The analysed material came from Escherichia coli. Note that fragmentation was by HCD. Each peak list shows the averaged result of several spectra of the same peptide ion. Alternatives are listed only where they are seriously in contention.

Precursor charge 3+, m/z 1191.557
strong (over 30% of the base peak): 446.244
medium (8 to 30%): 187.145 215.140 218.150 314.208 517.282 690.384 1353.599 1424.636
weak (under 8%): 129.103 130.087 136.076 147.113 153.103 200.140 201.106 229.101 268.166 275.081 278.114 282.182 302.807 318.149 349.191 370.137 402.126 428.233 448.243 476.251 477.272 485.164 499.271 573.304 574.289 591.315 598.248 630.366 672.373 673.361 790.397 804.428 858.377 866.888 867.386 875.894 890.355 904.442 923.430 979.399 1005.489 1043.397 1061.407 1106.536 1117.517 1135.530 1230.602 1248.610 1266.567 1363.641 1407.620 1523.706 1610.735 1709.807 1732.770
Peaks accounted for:
mz,ion
129.103,y1-H2O
130.087,y1-NH3
136.076,immonium Y
147.113,y1
187.145,a2
200.140,y2-H2O
201.106,internal-PM-CO
215.140,b2
218.150,y2
229.101,internal-PM
275.081,internal-NC[+57.0215]
278.114,internal-YN
282.182,internal-LAP
314.208,b3
349.191,y3
402.126,internal-DGND
428.233,y4-H2O
446.244,y4
476.251,internal-VYNV
477.272,b4
517.282,y5
573.304,b5-H2O
574.289,b5-NH3
591.315,b5
630.366,y6
672.373,b6-H2O
673.361,b6-NH3
690.384,b6
790.397,y7
804.428,b7
904.442,y8
1005.489,y9
1106.536,y10
1117.517,b10-H2O
1135.530,b10
1230.602,b11-H2O
1248.610,b11
1266.567,y11
1353.599,y12
1363.641,b12
1407.620,y13-NH3
1424.636,y13
1523.706,y14
1610.735,y15
1709.807,y16
1732.770,b16-H2O
Call: TIVYNVNDDTLDGNDTIVSVASC[+57.0215]TTNC[+57.0215]LAPMAK (0.99)
Molecular formula: C148H242N40O56S3 | Matched intensity: 90% | Bond coverage: 25 of 32 | Stretches of unproven order: T1-I2, D8-T10, G13-I17